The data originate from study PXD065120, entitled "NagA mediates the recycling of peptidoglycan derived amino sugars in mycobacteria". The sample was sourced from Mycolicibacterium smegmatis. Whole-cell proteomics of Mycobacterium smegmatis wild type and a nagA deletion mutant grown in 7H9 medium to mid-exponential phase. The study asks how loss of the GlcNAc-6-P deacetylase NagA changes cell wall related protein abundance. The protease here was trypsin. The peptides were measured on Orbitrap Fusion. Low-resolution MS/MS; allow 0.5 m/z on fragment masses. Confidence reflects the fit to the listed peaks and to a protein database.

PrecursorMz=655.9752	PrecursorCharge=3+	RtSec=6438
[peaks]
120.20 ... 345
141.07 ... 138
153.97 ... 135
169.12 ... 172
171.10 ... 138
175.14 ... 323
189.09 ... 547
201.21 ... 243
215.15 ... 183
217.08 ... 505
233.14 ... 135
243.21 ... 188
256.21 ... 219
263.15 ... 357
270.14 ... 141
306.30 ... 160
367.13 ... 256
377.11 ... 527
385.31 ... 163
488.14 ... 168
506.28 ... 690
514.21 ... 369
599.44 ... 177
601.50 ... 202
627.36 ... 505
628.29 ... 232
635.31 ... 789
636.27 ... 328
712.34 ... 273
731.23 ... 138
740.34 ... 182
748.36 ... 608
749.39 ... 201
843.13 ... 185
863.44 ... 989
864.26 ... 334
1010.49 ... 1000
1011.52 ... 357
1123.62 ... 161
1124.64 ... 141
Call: SEPASEELLFDIEEAMR
Confidence: 0.99
PTMs: none; Molecular formula: C84H132N20O32S; Precursor mass error: +0.0 ppm; Matched intensity: 68%; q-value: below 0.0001; Protein: Metal-sulfur cluster biosynthetic enzyme (MSMEI_3048, I7G1B3); Organism: Mycolicibacterium smegmatis; Order not fixed by the main ion series: S1-E2, P3-A4, S5-L8
Ion assignments: F immonium 120.20, y1 175.14, a2 189.09, b2 217.08, y2 306.30, b4-H2O 367.13, y3 377.11, b4 385.31, y4 506.28, y5 635.31, y5 M+1 636.27, b7-H2O 712.34, b13++ or y6-NH3 731.23, y6 748.36, y6 M+1 749.39, y7 863.44, y7 M+1 864.26, y8 1010.49, y8 M+1 1011.52, y9 1123.62, y9 M+1 1124.64